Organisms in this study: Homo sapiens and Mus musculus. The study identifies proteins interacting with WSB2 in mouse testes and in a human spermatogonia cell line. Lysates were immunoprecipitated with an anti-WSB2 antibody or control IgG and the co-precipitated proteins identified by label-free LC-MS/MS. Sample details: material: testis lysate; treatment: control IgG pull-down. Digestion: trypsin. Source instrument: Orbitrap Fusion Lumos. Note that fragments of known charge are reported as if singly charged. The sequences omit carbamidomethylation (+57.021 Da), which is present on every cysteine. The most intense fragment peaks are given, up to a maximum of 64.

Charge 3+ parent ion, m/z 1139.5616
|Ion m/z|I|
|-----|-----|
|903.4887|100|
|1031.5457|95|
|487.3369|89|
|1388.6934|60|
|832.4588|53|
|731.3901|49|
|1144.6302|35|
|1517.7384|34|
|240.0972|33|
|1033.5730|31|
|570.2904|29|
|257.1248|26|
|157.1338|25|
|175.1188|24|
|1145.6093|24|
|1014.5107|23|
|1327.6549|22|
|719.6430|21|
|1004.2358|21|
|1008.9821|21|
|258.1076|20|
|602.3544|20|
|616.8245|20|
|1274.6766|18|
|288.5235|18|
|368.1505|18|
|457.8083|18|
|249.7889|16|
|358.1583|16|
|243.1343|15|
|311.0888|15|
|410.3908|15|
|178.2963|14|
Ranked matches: {"ALEQQVEEMKTQLEELEDELQATEDAKLR": "fairly confident, 90%"}
Mods: none | Chemical formula: C143H238N38O56S | Calculated monoisotopic mass: 3415.6665 Da | Explained intensity: 72% | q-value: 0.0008 | Residues whose order the peaks leave open: A1-Q5, V6-L16, D18-E19, A26-L28
Fragment assignments:
- a2, 157.1338
- y1, 175.1188
- int(EQ-H2O), 240.0972
- int(LE), 243.1343
- int(QQ), 257.1248
- int(EQ), 258.1076
- int(VEE), 358.1583
- y4, 487.3369
- b5, 570.2904
- y5, 602.3544
- y6, 731.3901
- y7, 832.4588
- y8, 903.4887
- y9-NH3, 1014.5107
- y9, 1031.5457
- y10, 1144.6302
- y12, 1388.6934
- y13, 1517.7384